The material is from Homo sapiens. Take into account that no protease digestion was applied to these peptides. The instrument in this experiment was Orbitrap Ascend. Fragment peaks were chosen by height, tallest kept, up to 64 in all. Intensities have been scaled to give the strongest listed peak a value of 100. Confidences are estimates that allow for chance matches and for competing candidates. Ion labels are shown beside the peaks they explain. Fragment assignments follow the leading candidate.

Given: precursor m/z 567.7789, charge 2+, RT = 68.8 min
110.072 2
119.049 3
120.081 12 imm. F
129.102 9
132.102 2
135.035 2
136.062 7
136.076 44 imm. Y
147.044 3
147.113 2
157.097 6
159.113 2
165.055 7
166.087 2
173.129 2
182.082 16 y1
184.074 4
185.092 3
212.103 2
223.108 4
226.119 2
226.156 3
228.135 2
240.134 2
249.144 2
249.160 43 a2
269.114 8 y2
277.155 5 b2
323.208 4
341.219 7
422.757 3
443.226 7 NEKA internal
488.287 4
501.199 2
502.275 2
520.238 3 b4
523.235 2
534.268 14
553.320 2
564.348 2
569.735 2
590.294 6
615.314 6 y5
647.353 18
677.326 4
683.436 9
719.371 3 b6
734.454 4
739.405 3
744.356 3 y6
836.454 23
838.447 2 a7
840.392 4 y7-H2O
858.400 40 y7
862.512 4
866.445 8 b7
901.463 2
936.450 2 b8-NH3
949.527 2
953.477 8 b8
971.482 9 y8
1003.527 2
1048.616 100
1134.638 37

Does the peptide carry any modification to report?
Modifications to report: none.

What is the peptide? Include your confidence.
YLNEKAFSY
Confidence: 0.99

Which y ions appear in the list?
y1, y2, y5, y6, y7 and y8.

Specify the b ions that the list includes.
b2, b4, b6, b7 and b8.

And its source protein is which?
Clathrin coat assembly protein AP180 (SNAP91, O60641), residues 130 to 138.